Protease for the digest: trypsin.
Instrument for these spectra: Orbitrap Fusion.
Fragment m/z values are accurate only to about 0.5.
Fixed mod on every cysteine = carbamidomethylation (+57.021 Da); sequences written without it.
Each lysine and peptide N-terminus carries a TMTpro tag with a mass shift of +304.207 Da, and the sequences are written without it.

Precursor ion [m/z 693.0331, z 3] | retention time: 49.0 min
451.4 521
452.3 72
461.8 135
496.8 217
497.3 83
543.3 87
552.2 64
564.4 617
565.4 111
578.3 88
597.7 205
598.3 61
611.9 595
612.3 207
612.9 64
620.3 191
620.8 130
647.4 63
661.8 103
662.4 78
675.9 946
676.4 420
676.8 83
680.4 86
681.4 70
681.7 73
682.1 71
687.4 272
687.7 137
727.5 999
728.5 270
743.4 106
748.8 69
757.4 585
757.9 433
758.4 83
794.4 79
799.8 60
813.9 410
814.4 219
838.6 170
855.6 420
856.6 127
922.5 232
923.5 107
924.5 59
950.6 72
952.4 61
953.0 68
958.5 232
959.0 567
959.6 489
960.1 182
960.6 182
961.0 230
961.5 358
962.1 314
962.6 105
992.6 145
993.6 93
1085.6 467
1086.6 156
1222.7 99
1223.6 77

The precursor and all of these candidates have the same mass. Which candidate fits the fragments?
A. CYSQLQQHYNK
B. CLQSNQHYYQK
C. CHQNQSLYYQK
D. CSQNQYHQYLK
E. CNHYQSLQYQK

Option D.

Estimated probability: 99%
What each peak is:
451.4  y1
452.3  y1 iso1
461.8  b5++
496.8  y5++
543.3  b6++
552.2  b2
564.4  y2
565.4  y2 iso1
578.3  y6++
611.9  b7++
662.4  b3-H2O
675.9  b8++
680.4  b3
687.4  prec-H2O+++
727.5  y3
728.5  y3 iso1
757.4  b9++
794.4  b4
813.9  b10++
855.6  y4
856.6  y4 iso1
922.5  b5
923.5  b5 iso1
992.6  y5
993.6  y5 iso1
1085.6  b6
1086.6  b6 iso1
1222.7  b7
1223.6  b7 iso1